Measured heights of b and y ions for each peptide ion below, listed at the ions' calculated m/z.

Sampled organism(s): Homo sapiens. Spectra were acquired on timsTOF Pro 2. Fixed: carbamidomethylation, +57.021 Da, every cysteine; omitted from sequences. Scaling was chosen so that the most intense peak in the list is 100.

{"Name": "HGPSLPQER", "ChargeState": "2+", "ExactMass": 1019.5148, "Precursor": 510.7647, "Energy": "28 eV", "mz_values": [379.172, 432.220, 529.273, 642.357, 717.368, 729.389, 826.442, 846.410, 883.463], "intensity_values": [55, 38, 39, 71, 17, 27, 100, 18, 71], "ann": ["b4", "y3", "y4", "y5", "b7", "y6", "y7", "b8", "y8"]}

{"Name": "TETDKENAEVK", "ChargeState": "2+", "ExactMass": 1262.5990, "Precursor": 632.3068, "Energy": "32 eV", "mz_values": [246.181, 332.145, 446.261, 447.172, 560.304, 575.267, 689.346, 704.310, 817.441, 818.353, 889.390, 932.468, 1018.432, 1033.516, 1117.501], "intensity_values": [21, 50, 61, 31, 54, 57, 10, 35, 55, 53, 25, 31, 100, 42, 10], "ann": ["y2", "b3", "y4", "b4", "y5", "b5", "y6", "b6", "y7", "b7", "b8", "y8", "b9", "y9", "b10"]}

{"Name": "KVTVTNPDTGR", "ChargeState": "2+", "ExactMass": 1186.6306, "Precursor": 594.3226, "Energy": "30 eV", "mz_values": [228.171, 329.218, 333.188, 428.287, 448.215, 545.268, 643.377, 659.311, 740.430, 760.358, 855.457, 859.427, 960.474, 1059.543], "intensity_values": [74, 64, 26, 58, 60, 76, 76, 25, 33, 73, 51, 67, 100, 74], "ann": ["b2", "b3", "y3", "b4", "y4", "y5", "b6", "y6", "b7", "y7", "b8", "y8", "y9", "y10"]}

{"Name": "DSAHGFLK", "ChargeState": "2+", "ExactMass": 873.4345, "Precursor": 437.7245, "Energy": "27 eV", "mz_values": [260.197, 407.265, 411.162, 464.287, 468.184, 601.346, 615.252, 672.383, 728.336, 759.415], "intensity_values": [15, 17, 28, 48, 21, 100, 62, 42, 46, 5], "ann": ["y2", "y3", "b4", "y4", "b5", "y5", "b6", "y6", "b7", "y7"]}